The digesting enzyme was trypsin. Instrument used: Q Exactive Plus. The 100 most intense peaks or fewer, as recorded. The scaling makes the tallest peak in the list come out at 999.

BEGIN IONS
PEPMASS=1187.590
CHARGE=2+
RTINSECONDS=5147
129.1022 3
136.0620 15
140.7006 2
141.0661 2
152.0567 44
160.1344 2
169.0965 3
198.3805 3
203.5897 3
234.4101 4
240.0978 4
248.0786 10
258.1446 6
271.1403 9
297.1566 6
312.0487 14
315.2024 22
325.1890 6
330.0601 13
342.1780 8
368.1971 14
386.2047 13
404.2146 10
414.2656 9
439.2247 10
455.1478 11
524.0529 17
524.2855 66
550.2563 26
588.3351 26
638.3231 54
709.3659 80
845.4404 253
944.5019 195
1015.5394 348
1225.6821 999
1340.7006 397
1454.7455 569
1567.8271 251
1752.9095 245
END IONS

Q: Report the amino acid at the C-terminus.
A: Residue: lysine (K).

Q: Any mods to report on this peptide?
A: Yes. The peptide carries the following: phosphorylation on S5.

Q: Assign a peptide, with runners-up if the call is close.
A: AAQAS[Phospho]LNALNDPIAVEQALQEK (high, 99%)

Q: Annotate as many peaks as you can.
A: y1-H2O at 129.10; y2-H2O at 258.14; b3 at 271.14; b4 at 342.18; y3-H2O at 386.20; y3 at 404.21; b6-H3PO4 at 524.29; y5 at 588.34; b7-H3PO4 at 638.32; b8-H3PO4 at 709.37; y7 at 845.44; y8 at 944.50; y9 at 1015.54; y11 at 1225.68; y12 at 1340.70; y13 at 1454.75; y14 at 1567.83; y16 at 1752.91

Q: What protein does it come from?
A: Utrophin (Utrn, E9Q6R7), residues 929 to 950.